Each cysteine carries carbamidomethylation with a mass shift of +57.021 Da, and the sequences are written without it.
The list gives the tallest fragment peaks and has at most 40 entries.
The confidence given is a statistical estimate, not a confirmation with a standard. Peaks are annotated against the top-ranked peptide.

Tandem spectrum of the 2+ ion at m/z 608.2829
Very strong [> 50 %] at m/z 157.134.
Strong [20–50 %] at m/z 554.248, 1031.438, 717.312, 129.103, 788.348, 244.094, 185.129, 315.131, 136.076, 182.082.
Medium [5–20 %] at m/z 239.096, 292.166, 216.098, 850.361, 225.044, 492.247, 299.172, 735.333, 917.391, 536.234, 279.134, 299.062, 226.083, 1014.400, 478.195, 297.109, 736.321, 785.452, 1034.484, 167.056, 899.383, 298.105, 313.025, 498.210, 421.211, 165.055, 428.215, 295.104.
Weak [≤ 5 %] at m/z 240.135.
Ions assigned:
182.082,y1 +Y
297.109,y2 +D
554.248,y4 +KE
717.312,y5 +Y
788.348,y6 +A
917.391,y7 +E
1031.438,y8 +N
185.129,b2 +AI
299.172,b3 +N
428.215,b4 +E
1034.484,b9
536.234,y4-H2O
899.383,y7-H2O
1014.400,y8-NH3
157.134,a2
216.098,int NE-CO
226.083,int NE-H2O
244.094,int NE
292.166,int YK
315.131,int NEA
421.211,int YKE
478.195,int NEAY
492.247,int EAYK
136.076,Imm-Y
Top candidate: AINEAYKEDY, 99%
Modified residues: none
Elemental formula: C54H78N12O20
Share of listed intensity explained: 75%
Cleavages seen: 7 of 9
Protein's organism: Homo sapiens
Stretches of unproven order: A1-I2, K7-E8

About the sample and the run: This sample is of Homo sapiens origin. Fragmented using HCD.